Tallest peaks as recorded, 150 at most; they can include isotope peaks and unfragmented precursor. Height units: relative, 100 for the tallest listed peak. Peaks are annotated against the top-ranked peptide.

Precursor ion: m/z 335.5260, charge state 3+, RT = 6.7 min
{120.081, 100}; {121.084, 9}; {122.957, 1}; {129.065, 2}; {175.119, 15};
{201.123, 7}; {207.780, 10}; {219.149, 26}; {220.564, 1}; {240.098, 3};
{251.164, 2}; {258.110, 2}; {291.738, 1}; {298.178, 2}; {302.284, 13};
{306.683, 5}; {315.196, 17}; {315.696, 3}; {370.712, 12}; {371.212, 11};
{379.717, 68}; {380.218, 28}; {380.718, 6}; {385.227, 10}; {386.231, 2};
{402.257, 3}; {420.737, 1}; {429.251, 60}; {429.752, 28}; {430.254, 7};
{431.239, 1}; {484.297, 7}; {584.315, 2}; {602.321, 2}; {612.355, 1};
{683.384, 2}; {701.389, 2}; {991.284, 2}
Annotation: y1 +R at 175.119 | y3 +AR at 402.257 | y4^2 +V at 251.164 | y5^2 +Q at 315.196 | y6^2 +E at 379.717 | y7^2 +V at 429.251 | y3-NH3 at 385.227 | y4-NH3 at 484.297 | y5-NH3 at 612.355 | y5-NH3^2 at 306.683 | y6-H2O^2 at 370.712 | y7-NH3^2 at 420.737 | a2 at 219.149 | int(EQ-H2O) at 240.098 | int(EQ) at 258.110 | Imm-F at 120.081 | Imm-F isotope at 121.084 | y5^2 isotope at 315.696 | y6-H2O^2 isotope at 371.212 | y6^2 isotope at 380.218 | y6^2 2nd isotope at 380.718 | y3-NH3 isotope at 386.231 | y7^2 isotope at 429.752 | y7^2 2nd isotope at 430.254
Sequence: FVEQVARR
Match probability: 0.99
Modified residues: none | Chemical formula: C44H73N15O12 | Backbone bonds with an ion: 6 of 7 | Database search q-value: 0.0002 | Species: Homo sapiens | Order not fixed by the main ion series: A6-R7

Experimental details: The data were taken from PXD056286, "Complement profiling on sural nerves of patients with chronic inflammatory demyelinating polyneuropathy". The sample was prepared from Homo sapiens. Conditions of this sample: material: sural nerve. Protease used: trypsin. Instrument: Q Exactive HF (fragmentation by HCD).